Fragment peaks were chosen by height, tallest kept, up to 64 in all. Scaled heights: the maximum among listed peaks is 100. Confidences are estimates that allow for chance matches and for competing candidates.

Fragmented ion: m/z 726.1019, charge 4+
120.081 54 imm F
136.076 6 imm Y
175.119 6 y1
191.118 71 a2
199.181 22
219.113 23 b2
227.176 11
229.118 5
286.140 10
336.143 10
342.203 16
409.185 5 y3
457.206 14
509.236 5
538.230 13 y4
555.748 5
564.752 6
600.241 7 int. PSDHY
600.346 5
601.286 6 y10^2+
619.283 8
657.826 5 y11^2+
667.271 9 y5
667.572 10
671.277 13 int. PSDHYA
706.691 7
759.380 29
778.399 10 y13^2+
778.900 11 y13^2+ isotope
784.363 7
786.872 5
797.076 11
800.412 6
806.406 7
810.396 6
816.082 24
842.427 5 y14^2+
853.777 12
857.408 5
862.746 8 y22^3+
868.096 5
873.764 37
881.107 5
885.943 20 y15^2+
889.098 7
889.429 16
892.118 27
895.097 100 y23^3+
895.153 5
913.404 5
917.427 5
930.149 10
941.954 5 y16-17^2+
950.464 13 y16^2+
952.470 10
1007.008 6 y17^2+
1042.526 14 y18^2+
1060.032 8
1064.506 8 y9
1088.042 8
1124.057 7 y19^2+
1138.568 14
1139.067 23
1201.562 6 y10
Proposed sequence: AFPSDHYAIESQLQLHGLNIEESM(+15.99)R [firm, 99%]
Modifications: oxidation on M24
Elemental formula: C126H193N35O42S
Theoretical neutral mass: 2900.3763 Da
Precursor mass error: +0.8 ppm
Share of listed intensity explained: 50%
Bonds covered: 16 of 24
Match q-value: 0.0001
Protein: Kynureninase (KYNU, Q16719)
Position in protein: 164-188
Observed mass: 2900.378 Da

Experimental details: The material is from Homo sapiens. Recorded for this sample: material: PBMC-derived macrophages; treatment: untreated; time: 48 h; medium: RPMI-1640 with 5% human serum and M-CSF. For digestion, trypsin was used. The spectra come from Orbitrap Exploris 480, and fragmentation was by HCD.